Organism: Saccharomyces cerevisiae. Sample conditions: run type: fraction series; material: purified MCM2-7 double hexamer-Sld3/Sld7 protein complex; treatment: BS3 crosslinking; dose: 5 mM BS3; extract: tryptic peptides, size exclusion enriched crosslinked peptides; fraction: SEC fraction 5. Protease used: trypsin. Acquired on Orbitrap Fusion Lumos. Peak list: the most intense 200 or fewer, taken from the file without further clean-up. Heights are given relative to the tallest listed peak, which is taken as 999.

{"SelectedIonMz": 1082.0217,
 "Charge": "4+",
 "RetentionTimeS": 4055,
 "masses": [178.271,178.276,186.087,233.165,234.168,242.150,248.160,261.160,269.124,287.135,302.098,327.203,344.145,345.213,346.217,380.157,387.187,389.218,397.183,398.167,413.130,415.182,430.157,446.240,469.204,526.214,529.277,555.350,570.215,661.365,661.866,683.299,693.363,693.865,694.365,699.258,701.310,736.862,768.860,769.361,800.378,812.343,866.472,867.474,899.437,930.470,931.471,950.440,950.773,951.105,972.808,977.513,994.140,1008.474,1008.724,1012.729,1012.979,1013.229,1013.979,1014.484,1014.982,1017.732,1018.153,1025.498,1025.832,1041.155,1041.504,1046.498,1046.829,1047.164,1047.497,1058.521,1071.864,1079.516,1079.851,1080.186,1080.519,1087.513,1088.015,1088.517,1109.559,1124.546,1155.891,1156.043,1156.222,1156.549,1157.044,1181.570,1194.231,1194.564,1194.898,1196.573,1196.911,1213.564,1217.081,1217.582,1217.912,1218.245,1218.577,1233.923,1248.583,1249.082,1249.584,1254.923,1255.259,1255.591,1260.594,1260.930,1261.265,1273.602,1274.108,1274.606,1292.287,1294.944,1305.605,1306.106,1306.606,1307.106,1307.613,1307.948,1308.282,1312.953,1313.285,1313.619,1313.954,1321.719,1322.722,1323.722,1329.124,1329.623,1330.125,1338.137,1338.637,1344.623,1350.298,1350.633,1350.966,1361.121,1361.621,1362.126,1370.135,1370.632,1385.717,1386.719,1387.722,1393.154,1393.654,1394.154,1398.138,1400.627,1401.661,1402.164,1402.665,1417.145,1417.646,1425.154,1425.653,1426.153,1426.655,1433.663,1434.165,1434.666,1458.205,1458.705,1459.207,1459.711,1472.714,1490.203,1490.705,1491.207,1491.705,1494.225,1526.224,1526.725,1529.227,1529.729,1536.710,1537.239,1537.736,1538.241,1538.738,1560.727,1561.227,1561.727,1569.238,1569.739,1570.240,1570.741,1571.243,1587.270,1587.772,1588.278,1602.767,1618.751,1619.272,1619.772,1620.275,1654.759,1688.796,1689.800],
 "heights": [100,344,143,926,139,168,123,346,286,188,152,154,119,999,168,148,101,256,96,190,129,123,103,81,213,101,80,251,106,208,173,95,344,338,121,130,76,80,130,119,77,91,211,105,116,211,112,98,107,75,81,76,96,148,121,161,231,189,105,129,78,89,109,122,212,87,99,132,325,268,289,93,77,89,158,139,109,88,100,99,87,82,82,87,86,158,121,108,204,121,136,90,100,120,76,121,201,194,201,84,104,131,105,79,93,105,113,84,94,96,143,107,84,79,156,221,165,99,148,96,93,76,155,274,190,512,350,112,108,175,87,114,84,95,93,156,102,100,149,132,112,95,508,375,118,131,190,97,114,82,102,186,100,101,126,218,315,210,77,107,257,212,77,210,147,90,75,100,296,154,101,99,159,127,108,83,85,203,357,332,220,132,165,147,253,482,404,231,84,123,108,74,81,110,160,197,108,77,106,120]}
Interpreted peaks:
233.17	a2
234.17	a2 13C
248.16	y2
261.16	b2
269.12	QGT-H2O internal
287.14	QGT internal
302.10	ADD internal
327.20	y3-H2O
344.15	DDL internal
345.21	y3
346.22	y3 13C
389.22	b3
415.18	ADDL internal
430.16	QADD internal
446.24	b4
529.28	b5-H2O
555.35	y5
661.37	y12-CH4SO++
661.87	y12-CH4SO++ 13C
693.36	y12++
693.87	y12++ 13C
694.37	y12++ 13C2
736.86	y13-CH4SO++
768.86	y13++
769.36	y13++ 13C
866.47	y8-CH4SO
867.47	y8-CH4SO 13C
930.47	y8
931.47	y8 13C
1046.50	y27+++
1046.83	y27+++ 13C
1047.16	y27+++ 13C2
1047.50	y27+++ 13C3
1079.52	y28+++
1079.85	y28+++ 13C
1080.19	y28+++ 13C2
1080.52	y28+++ 13C3
1087.51	y18++
1088.02	y18++ 13C
1088.52	y18++ 13C2
1156.04	y19++
1156.55	y19++ 13C
1157.04	y19++ 13C2
1248.58	y21++
1249.08	y21++ 13C
1249.58	y21++ 13C2
1273.60	y22-CH4SO++
1274.11	y22-CH4SO++ 13C
1274.61	y22-CH4SO++ 13C2
1305.61	y22++
1306.11	y22++ 13C
1306.61	y22++ 13C2
1307.11	y22++ 13C3
1312.95	y35+++
1313.29	y35+++ 13C
1313.62	y35+++ 13C2
1313.95	y35+++ 13C3
1321.72	y12-CH4SO
1322.72	y12-CH4SO 13C
1323.72	y12-CH4SO 13C2
1361.12	y23-NH3++
1361.62	y23-NH3++ 13C
1362.13	y23-NH3++ 13C2
1385.72	y12
1386.72	y12 13C
1387.72	y12 13C2
1401.66	y24-CH4SO++
1402.16	y24-CH4SO++ 13C
1402.67	y24-CH4SO++ 13C2
1425.15	y24-NH3++
1425.65	y24-NH3++ 13C
1426.15	y24-NH3++ 13C2
1426.66	y24-NH3++ 13C3
1433.66	y24++
1434.17	y24++ 13C
1434.67	y24++ 13C2
1458.21	y25-CH4SO++
1458.71	y25-CH4SO++ 13C
1459.21	y25-CH4SO++ 13C2
1459.71	y25-CH4SO++ 13C3
1472.71	y13-CH4SO
1490.20	y25++
1490.71	y25++ 13C
1491.21	y25++ 13C2
1491.71	y25++ 13C3
1536.71	y13
1537.24	y27-CH4SO++
1537.74	y27-CH4SO++ 13C
1538.24	y27-CH4SO++ 13C2
1538.74	y27-CH4SO++ 13C3
1560.73	y27-NH3++
1561.23	y27-NH3++ 13C
1561.73	y27-NH3++ 13C2
1569.24	y27++
1569.74	y27++ 13C
1570.24	y27++ 13C2
1570.74	y27++ 13C3
1619.77	y14-CH4SO
1689.80	b30-NH3++
Possible sequences:
1. FLQGTQADDLVSAIQQNANHFTELFC[Trioxidation]RAIDNNM[Oxidation]PLPTK - 0.35
Observed mass: 4324.058 Da